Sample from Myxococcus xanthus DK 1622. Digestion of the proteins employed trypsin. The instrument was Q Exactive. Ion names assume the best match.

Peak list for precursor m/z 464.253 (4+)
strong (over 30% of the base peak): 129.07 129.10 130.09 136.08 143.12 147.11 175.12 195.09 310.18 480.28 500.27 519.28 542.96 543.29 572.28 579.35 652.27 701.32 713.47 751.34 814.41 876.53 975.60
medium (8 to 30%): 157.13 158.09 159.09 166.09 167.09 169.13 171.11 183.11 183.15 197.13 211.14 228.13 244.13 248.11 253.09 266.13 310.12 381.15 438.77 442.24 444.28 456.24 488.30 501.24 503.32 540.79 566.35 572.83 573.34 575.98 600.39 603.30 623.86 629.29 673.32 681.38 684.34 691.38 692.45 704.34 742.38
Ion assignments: 129.07 [b2+]; 129.10 [y1-H2O+]; 130.09 [y1-NH3+]; 136.08 [immonium Y]; 147.11 [y1+]; 228.13 [b3+]; 266.13 [internal AGH]; 310.12 [internal GHN[Deamidated]]; 381.15 [internal AGHN[Deamidated]]; 438.77 [y7++]; 444.28 [y4+]; 488.30 [y8++]; 500.27 [y13+++]; 519.28 [y14+++]; 542.96 [y15+++]; 543.29 [y15+++ iso1]; 566.35 [y10++]; 575.98 [y16+++]; 600.39 [y5+]; 623.86 [y11++]; 681.38 [y12++]; 713.47 [y6+]; 876.53 [y7+]; 975.60 [y8+]
Call: GAVAGHN[Deamidated]DGVVYIRPSIK
Match confidence: 98%
Formula: C82H132N24O25 | Theoretical neutral mass: 1852.9795 Da | Intensity explained: 50% | Cleavages seen: 13 of 17 | Protein match: Large ribosomal subunit protein uL3 (rplC, A0AAE6KSM6) | Species: Myxococcus xanthus